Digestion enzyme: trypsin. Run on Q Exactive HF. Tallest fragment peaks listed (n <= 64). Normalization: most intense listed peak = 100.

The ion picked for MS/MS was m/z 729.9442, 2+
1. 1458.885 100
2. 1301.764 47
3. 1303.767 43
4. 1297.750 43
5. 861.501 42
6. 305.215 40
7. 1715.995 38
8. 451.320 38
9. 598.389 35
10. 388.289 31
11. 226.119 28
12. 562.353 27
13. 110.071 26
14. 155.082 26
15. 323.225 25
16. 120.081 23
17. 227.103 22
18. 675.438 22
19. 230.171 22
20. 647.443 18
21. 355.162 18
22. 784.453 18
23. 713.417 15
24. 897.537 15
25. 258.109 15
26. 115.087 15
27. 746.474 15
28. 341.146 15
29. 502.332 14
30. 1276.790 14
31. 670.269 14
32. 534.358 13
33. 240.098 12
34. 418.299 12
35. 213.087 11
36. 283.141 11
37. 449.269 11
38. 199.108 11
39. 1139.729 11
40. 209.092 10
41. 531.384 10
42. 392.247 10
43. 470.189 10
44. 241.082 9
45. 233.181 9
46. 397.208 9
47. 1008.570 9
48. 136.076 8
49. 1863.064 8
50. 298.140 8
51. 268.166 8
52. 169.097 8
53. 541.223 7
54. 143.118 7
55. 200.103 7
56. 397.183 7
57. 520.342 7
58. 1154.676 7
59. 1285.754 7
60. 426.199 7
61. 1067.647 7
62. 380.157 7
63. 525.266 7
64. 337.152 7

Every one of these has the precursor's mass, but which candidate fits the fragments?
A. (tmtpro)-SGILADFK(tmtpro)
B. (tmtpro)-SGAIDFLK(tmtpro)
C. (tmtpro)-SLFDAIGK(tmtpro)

The answer is A, (tmtpro)-SGILADFK(tmtpro). Matches (b and y ions) = 13 for A, 5 for B and 4 for C.

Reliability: 0.99
Explained peaks:
451.32 → y1
598.39 → y2
713.42 → y3
784.45 → y4
897.54 → y5
1067.65 → y7
392.25 → b1
449.27 → b2
562.35 → b3
675.44 → b4
746.47 → b5
861.50 → b6
1008.57 → b7
534.36 → a3
647.44 → a4
1458.89 → precursor
120.08 → immonium F
305.22 → cleaved tag